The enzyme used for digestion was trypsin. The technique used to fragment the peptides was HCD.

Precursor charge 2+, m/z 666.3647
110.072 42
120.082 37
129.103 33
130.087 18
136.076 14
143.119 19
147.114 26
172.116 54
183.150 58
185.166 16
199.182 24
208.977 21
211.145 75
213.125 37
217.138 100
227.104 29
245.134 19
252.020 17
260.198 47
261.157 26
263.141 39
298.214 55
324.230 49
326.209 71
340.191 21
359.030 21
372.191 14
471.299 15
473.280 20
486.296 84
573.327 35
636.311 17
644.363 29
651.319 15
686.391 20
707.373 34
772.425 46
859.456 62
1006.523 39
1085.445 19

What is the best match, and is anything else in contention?
[+42.0106]-LGLFSGAASPELK, 99%

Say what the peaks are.
120.082: immonium F | 129.103: y(1)-H2O | 130.087: y(1)-NH3 | 147.114: y(1) | 213.125: b(2) | 227.104: int(PE) | 260.198: y(2) | 298.214: a(3) | 326.209: b(3) | 340.191: int(PEL) | 473.280: b(4) | 486.296: y(4) | 573.327: y(5) | 644.363: y(6) | 772.425: y(8) | 859.456: y(9) | 1006.523: y(10)

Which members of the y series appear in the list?
y1, y2, y4, y5, y6, y8, y9 and y10.

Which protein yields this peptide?
Zinc finger and BTB domain-containing protein 39 (ZBTB39, O15060), residues 440 to 452.

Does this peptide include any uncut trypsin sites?
None present.